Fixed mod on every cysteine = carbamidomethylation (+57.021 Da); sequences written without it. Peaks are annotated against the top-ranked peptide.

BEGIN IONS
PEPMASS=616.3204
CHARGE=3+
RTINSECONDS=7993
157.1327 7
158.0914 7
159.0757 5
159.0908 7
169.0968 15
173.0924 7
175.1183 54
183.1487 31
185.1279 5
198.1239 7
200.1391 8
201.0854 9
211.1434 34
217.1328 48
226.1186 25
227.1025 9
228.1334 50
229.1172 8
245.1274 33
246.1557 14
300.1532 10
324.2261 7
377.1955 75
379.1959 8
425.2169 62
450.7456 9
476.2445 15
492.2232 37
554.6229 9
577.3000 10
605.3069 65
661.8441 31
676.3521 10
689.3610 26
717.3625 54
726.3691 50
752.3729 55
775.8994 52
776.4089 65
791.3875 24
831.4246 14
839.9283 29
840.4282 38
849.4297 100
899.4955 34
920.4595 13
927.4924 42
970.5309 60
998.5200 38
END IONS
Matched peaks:
- 175.1183: y1 +R
- 377.1955: y3 +AM
- 492.2232: y4 +D
- 605.3069: y5 +L
- 752.3729: y6 +F
- 849.4297: y7 +P
- 425.2169: y7++
- 920.4595: y8 +A
- 726.3691: y13++
- 775.8994: y14++ +V
- 839.9283: y15++ +Q
- 169.0968: b2 +AP
- 927.4924: b9
- 998.5200: b10 +A
- 158.0914: y1-NH3
- 831.4246: y7-H2O
- 379.1959: b4-NH3
- 899.4955: a9
- 970.5309: a10
- 157.1327: int. LA-CO
- 183.1487: int. PL-CO
- 185.1279: int. LA
- 198.1239: int. PQ-CO
- 200.1391: int. QV-CO
- 211.1434: int. PL
- 217.1328: int. PF-CO
- 226.1186: int. PQ
- 228.1334: int. QV
- 229.1172: int. LD
- 245.1274: int. PF
- 300.1532: int. LDA
- 840.4282: y15++ isotope
Call: APQVEAVPLAPFLDAMR and a sodium ion in place of a proton (+21.982 Da), position not fixed by the fragments
Confidence: high
Protein: phosphoglycolate phosphatase (SPO2751, Q5LPU8) | Location: 97-113 | Organism: Ruegeria pomeroyi | Observed mass: 1845.939 Da

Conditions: The study covers Alteromonas macleodii and Ruegeria pomeroyi DSS-3. The sample: strain: DSS-3; material: cells; medium: acetate. Peptides were produced with trypsin as the protease. Instrument for these spectra: Orbitrap Fusion.